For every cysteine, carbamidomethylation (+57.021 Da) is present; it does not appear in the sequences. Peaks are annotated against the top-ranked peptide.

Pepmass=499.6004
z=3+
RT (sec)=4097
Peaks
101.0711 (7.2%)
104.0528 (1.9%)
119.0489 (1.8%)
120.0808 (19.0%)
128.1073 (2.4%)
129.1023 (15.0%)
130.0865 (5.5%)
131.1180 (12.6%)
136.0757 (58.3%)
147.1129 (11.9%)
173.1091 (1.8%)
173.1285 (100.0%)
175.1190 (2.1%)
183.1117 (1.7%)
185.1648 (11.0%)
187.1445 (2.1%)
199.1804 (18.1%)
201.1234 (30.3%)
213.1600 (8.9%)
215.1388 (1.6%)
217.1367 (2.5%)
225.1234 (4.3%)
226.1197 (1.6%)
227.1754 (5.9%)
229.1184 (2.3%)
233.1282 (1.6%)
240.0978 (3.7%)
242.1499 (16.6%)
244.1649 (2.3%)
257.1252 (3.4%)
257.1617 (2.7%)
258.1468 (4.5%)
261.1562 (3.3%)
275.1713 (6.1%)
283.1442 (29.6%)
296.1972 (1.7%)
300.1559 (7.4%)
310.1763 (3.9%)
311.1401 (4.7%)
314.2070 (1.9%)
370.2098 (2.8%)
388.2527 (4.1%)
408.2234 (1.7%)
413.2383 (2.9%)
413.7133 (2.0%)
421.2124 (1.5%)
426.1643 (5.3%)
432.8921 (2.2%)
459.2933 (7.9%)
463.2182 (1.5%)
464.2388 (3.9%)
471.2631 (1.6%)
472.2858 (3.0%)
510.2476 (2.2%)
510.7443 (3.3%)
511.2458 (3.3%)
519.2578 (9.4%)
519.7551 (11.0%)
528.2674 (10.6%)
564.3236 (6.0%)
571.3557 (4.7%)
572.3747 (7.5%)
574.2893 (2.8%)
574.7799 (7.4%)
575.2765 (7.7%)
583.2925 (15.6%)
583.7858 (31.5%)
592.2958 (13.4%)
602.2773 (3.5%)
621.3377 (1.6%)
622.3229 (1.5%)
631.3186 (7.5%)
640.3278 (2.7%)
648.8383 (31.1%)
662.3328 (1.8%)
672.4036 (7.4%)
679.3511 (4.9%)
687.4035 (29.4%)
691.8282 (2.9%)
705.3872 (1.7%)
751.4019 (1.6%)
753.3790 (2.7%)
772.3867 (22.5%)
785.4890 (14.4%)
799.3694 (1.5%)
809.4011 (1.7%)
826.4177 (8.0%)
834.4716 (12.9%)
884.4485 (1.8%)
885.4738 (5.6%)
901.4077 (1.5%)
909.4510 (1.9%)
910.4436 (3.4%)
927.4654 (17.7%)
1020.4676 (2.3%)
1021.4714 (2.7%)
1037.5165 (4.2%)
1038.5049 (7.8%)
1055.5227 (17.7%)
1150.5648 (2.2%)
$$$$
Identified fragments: 147.11 [y1 +K], 261.16 [y2 +N], 408.22 [y3 +F], 564.32 [y4 +R], 679.35 [y5 +D], 826.42 [y6 +F], 413.71 [y6++], 927.47 [y7 +T], 464.24 [y7++], 1055.52 [y8 +Q], 528.27 [y8++], 592.30 [y9++ +Q], 648.84 [y10++ +L], 432.89 [y10+++], 705.39 [y11++ +L], 201.12 [b2 +SL], 314.21 [b3 +L], 129.10 [y1-H2O], 130.09 [y1-NH3], 662.33 [y5-NH3], 809.40 [y6-NH3], 909.45 [y7-H2O], 910.44 [y7-NH3], 1037.52 [y8-H2O], 1038.50 [y8-NH3], 519.26 [y8-H2O++], 519.76 [y8-NH3++], 583.29 [y9-H2O++], 583.79 [y9-NH3++], 640.33 [y10-NH3++], 183.11 [b2-H2O], 296.20 [b3-H2O], 173.13 [a2], 199.18 [internal-LL-CO], 227.18 [internal-LL], 242.15 [internal-LQ], 257.13 [internal-QQ], 370.21 [internal-LQQ], 101.07 [immonium Q], 120.08 [immonium F]
Putative peptide: SLLQQTFDRFNK
Assignment confidence: secure
Mods: none; Formula: C67H105N19O20; Monoisotopic mass: 1495.7783 Da; Mass error: +0.7 ppm; Matched intensity: 55%; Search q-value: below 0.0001; Measured neutral mass: 1495.779 Da; Residues whose order the peaks leave open: none
Another precursor seems to contribute: YFDIAIQK, charge 2, m/z 499.27; its peaks: 275.17 [y2], 311.14 [b2], 388.25 [y3], 426.16 [b3], 459.29 [y4], 572.37 [y5], 687.40 [y6], 834.47 [y7]

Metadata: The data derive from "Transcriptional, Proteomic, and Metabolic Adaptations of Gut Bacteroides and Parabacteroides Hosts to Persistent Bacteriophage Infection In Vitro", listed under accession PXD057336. Protease: trypsin. Measured on Orbitrap Exploris 480 (HCD).